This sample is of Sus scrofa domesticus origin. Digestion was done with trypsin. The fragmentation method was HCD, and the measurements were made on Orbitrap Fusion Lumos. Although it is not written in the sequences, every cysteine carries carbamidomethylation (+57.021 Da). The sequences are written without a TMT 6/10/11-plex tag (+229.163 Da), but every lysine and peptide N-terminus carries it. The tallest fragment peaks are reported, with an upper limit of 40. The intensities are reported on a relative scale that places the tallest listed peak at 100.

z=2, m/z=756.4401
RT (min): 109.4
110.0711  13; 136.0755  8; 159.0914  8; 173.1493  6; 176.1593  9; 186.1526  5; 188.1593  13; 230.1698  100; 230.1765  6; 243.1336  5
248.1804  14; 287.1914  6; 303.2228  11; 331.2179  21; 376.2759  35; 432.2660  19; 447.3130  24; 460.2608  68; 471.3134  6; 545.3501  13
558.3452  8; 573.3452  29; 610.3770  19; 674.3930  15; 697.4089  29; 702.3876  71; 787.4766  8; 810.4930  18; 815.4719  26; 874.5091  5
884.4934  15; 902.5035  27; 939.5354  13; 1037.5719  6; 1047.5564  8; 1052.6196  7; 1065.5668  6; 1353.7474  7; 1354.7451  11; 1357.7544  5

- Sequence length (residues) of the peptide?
  Residues: 9.

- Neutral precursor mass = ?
  (m/z − 1.00728) × 2 = 1510.866 Da.

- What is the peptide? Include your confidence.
  #1 TEIELSYAK - 0.99

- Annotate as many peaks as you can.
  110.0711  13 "?"; 136.0755  8 "imm. Y"; 159.0914  8 "?"; 173.1493  6 "?"; 176.1593  9 "?"; 186.1526  5 "?"; 188.1593  13 "?"; 230.1698  100 "whole tag"; 230.1765  6 "?"; 243.1336  5 "internal EI"
248.1804  14 "?"; 287.1914  6 "?"; 303.2228  11 "a1"; 331.2179  21 "b1"; 376.2759  35 "y1"; 432.2660  19 "a2"; 447.3130  24 "y2"; 460.2608  68 "b2"; 471.3134  6 "?"; 545.3501  13 "a3"
558.3452  8 "?"; 573.3452  29 "b3"; 610.3770  19 "y3"; 674.3930  15 "a4"; 697.4089  29 "y4"; 702.3876  71 "b4"; 787.4766  8 "a5"; 810.4930  18 "y5"; 815.4719  26 "b5"; 874.5091  5 "a6"
884.4934  15 "b6-H2O"; 902.5035  27 "b6"; 939.5354  13 "y6"; 1037.5719  6 "a7"; 1047.5564  8 "b7-H2O"; 1052.6196  7 "y7"; 1065.5668  6 "b7"; 1353.7474  7 "?"; 1354.7451  11 "?"; 1357.7544  5 "?"

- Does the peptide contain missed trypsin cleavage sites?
  None were missed.

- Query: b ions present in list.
  b1, b2, b3, b4, b5, b6 and b7.

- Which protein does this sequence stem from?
  Formin binding protein 1 (FNBP1, A0A8D0XF51), residues 36 to 44; it is shared, with other genes numbering 4.

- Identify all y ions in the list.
  y1, y2, y3, y4, y5, y6 and y7.